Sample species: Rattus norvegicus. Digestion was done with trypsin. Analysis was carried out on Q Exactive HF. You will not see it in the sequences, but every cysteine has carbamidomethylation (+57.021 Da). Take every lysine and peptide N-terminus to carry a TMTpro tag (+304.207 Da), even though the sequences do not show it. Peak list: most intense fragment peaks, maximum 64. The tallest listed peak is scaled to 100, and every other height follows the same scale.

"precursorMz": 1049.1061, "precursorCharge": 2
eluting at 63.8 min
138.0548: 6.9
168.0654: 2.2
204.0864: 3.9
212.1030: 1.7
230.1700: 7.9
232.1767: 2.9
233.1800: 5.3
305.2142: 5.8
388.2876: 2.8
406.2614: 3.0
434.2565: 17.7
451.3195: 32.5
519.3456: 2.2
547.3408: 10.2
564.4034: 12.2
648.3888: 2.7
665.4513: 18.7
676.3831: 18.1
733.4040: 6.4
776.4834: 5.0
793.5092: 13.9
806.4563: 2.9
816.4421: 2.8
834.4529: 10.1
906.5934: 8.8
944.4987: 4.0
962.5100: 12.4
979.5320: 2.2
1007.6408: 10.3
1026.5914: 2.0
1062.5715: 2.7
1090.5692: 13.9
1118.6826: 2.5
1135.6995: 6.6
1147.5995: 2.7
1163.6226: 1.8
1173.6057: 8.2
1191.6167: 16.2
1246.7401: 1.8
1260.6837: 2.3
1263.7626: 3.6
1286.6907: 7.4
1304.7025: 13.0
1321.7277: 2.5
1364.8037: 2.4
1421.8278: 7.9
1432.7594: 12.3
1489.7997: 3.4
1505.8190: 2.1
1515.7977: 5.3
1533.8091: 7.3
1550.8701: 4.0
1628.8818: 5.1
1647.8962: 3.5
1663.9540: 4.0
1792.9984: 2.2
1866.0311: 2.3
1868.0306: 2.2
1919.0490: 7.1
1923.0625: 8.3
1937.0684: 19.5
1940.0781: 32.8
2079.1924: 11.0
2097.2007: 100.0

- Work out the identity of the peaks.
  451.32 [y1 +K] | 564.40 [y2 +I] | 665.45 [y3 +T] | 793.51 [y4 +Q] | 906.59 [y5 +L] | 1007.64 [y6 +T] | 1135.70 [y7 +Q] | 1263.76 [y8 +Q] | 1364.80 [y9 +T] | 1421.83 [y10 +G] | 1550.87 [y11 +E] | 1663.95 [y12 +L] | 434.26 [b1 +E] | 547.34 [b2 +L] | 676.38 [b3 +E] | 733.40 [b4 +G] | 834.45 [b5 +T] | 962.51 [b6 +Q] | 1090.57 [b7 +Q] | 1191.62 [b8 +T] | 1304.70 [b9 +L] | 1432.76 [b10 +Q] | 1533.81 [b11 +T] | 776.48 [y4-NH3] | 1118.68 [y7-NH3] | 1246.74 [y8-NH3] | 816.44 [b5-H2O] | 944.50 [b6-H2O] | 1173.61 [b8-H2O] | 1286.69 [b9-H2O] | 1515.80 [b11-H2O] | 1628.88 [b12-H2O] | 406.26 [a1] | 519.35 [a2] | 648.39 [a3] | 806.46 [a5] | 1062.57 [a7] | 1163.62 [a8] | 1505.82 [a11] | 2097.20 [prec] | 305.21 [tag ion]

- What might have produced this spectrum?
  {"ELEGTQQTLQTIK": "firm, 99%"}